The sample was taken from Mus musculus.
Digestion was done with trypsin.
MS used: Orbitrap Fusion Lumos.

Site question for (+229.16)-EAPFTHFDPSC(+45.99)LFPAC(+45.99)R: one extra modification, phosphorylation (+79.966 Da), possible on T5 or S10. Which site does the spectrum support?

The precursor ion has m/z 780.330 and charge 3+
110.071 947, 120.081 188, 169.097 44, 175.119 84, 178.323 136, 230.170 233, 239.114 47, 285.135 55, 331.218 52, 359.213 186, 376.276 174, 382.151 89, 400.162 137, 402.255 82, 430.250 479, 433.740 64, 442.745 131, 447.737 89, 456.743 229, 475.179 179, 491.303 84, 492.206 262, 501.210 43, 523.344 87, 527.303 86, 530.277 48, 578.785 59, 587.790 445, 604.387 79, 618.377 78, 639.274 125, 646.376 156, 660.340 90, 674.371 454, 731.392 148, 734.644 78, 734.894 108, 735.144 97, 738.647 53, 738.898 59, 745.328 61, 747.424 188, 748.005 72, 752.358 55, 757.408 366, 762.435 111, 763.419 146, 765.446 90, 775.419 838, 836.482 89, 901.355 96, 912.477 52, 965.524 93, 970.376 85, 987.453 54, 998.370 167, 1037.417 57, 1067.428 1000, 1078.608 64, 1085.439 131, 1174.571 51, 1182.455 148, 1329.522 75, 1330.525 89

Position of the modification: S10. Written out: (+229.16)-EAPFTHFDPS(+79.97)C(+45.99)LFPAC(+45.99)R. Modification at S10 explains b6²⁺ at 456.743, b8²⁺ at 587.790 and b5 at 775.419; modification at T5 does not.

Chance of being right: 0.99
Interpreted peaks: 1067.428 (y9-H3PO4), 110.071 (imm. H), 775.419 (b5), 430.250 (b2), 674.371 (b4), 587.790 (b8²⁺), 757.408 (b5-H2O), 492.206 (y4), 230.170 (intact tag), 456.743 (b6²⁺), 120.081 (imm. F), 747.424 (a5), 359.213 (b1), 475.179 (y4-NH3), 646.376 (a4), 1182.455 (y10-H3PO4), 400.162 (internal HFD), 639.274 (y5), 901.355 (y7), 447.737 (b6-H2O²⁺), 1330.525 (y11-H3PO4+i), 527.303 (b3), 970.376 (y8-H3PO4), 175.119 (y1), 402.255 (a2), 1329.522 (y11-H3PO4), 745.328 (b11-H3PO4²⁺), 578.785 (b8-H2O²⁺), 752.358 (y6), 285.135 (internal HF), 331.218 (a1), 912.477 (b6), 1174.571 (b8), 530.277 (b7²⁺), 239.114 (internal TH), 169.097 (internal AP), 501.210 (internal THFD)